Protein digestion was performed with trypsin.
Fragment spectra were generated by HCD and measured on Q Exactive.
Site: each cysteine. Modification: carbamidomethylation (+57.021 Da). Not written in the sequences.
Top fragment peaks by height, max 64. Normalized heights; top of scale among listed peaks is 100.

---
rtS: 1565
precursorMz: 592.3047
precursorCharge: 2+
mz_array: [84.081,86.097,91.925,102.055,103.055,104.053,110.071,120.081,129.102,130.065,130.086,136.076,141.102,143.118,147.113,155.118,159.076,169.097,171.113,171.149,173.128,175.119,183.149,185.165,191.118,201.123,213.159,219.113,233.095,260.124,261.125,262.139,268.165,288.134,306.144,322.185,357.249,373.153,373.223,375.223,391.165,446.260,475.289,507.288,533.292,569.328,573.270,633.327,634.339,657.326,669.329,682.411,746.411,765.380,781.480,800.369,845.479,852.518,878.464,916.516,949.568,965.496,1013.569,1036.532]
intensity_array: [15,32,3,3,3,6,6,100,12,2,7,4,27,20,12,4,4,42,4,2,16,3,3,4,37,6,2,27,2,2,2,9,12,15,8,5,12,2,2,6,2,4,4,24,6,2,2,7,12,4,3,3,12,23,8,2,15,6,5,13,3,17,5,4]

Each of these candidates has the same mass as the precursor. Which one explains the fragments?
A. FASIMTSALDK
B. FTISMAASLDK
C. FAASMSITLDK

It's A: FASIMTSALDK. How many b and y ions match? 12 for A, 5 for B and 6 for C.

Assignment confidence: very strong, 99%
Fragment ions: 84.081 imm K-NH3 | 86.097 imm L/I | 104.053 imm M | 120.081 imm F | 129.102 y1-H2O | 130.086 y1-NH3 | 147.113 y1 | 159.076 AS internal | 173.128 SI-CO internal | 191.118 a2 | 201.123 SI internal | 219.113 b2 | 233.095 MT internal | 260.124 TSA internal | 262.139 y2 | 288.134 b3-H2O | 306.144 b3 | 375.223 y3 | 391.165 MTSA internal | 446.260 y4 | 533.292 y5 | 634.339 y6 | 765.380 y7 | 878.464 y8 | 965.496 y9 | 1036.532 y10